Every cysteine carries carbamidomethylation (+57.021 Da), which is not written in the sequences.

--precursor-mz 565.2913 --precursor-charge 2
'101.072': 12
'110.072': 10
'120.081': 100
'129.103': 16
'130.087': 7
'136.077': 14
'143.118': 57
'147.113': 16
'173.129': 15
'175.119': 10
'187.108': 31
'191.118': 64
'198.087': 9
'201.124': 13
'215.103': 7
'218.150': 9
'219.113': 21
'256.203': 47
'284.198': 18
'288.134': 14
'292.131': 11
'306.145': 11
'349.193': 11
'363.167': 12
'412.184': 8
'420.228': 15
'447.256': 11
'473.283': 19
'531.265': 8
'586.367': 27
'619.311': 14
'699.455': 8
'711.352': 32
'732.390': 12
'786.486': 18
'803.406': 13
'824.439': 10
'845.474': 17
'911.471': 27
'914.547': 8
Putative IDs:
1) AFSLYQAMAK: very strong
Monoisotopic mass: 1128.5638 Da
Mass error: +3.8 ppm
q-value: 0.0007
Protein match: Serpin H1 (SERPINH1, P50454)
Residues: 51-60
Specificity: one end was not made by the enzyme
Order taken from the database: A1-F2, Y5-Q6
Fragment matches: 120.081 Imm-F, 191.118 a2, 711.352 y6, 911.471 y8, 219.113 b2, 147.113 y1, 129.103 y1-H2O, 420.228 y4, 136.077 Imm-Y, 288.134 b3-H2O, 201.124 y2-NH3, 363.167 internal YQA, 101.072 Imm-Q, 292.131 internal YQ, 349.193 y3, 306.145 b3, 824.439 y7, 218.150 y2, 531.265 y5-NH3, 130.087 y1-NH3

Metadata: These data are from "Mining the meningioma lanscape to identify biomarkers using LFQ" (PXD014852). Source species: Homo sapiens. Snap-frozen tissue washed in PBS, lysed in 8 M urea with sonication, trypsin digested, C18 cleanup; 1 µg peptides on nano-LC Q Exactive, 240 min gradient, label-free DDA. Conditions of this sample: material: brain tumor tissue; clinical group: meningioma. The digestion used trypsin. Tandem mass spectra were obtained on Q Exactive by means of HCD fragmentation.